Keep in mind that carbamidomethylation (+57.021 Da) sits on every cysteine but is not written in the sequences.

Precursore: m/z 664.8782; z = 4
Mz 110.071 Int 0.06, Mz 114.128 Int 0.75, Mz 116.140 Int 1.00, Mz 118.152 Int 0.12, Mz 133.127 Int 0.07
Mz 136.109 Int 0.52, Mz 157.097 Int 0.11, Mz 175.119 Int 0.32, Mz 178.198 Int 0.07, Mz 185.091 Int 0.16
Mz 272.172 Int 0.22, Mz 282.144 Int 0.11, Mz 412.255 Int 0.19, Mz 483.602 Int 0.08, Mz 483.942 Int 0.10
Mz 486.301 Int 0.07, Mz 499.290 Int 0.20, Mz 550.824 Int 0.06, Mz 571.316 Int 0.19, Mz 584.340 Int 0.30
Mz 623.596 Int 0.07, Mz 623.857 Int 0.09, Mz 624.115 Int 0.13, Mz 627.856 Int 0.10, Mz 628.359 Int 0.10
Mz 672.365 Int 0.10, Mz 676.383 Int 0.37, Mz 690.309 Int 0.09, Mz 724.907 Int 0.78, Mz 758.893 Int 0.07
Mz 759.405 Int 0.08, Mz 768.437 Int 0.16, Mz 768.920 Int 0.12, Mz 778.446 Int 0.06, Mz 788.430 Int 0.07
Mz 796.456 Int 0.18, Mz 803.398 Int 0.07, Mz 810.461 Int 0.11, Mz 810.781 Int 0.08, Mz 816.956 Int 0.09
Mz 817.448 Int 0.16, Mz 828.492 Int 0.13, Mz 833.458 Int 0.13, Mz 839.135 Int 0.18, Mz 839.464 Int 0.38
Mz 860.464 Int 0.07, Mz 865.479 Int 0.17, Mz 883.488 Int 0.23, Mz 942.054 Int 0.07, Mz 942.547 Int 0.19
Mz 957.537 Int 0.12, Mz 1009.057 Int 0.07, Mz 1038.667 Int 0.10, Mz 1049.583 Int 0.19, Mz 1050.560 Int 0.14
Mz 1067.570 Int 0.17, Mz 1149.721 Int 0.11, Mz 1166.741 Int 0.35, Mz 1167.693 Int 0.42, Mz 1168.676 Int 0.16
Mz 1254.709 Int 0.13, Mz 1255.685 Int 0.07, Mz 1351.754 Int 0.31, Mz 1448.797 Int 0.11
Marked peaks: y1 +R = 175.119, y5 = 571.316, y6 +T = 672.365, y7 +K[Dimethyl] = 828.492, y8 +E = 957.537, y10 +PI = 1167.693, y10++ = 584.340, y11 +S = 1254.709, y11++ = 627.856, y12 +P = 1351.754, y12++ = 676.383, y13 +P = 1448.797, y13++ = 724.907, y13+++ = 483.602, y14++ +S = 768.437, y15++ +P = 816.956, y16++ +S = 860.464, y19++ +PSL = 1009.057, y24+++ = 839.135, y14-H2O++ = 759.405, b23-NH3++ = 1168.676, a1 = 114.128, internal-SP-CO = 157.097, internal-SP = 185.091, internal-PSP = 282.144, internal-SPAK[Dimethyl] = 412.255, y11++ isotope = 628.359, y24+++ isotope = 839.464
Proposed sequence: [Dimethyl]-LSPAK[Dimethyl]SPSLSPSPPSPIEK[Dimethyl]TPLGER (prob. 0.90)
Modifications: dimethylation on the N-terminus, dimethylation on K5 and dimethylation on K19; Molecular formula: C120H202N30O37; Monoisotopic mass: 2655.4847 Da; Explained intensity: 52%; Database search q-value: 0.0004; From protein: Microtubule-associated protein 1B (Map1b, P14873); Position in protein: 1246-1270; Species: Mus musculus; Precursor neutral mass: 2655.484 Da

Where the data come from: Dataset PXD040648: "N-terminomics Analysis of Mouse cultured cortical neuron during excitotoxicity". The sample derives from Mus musculus. The sample: strain: C57BL/6; material: primary cortical neurons (embryonic, 7 days in vitro); medium: neurobasal medium with B27; extract: N-terminal peptide enrichment (TAILS); fraction: fraction 2. Proteolysis was carried out with trypsin. Measured on LTQ Orbitrap (HCD).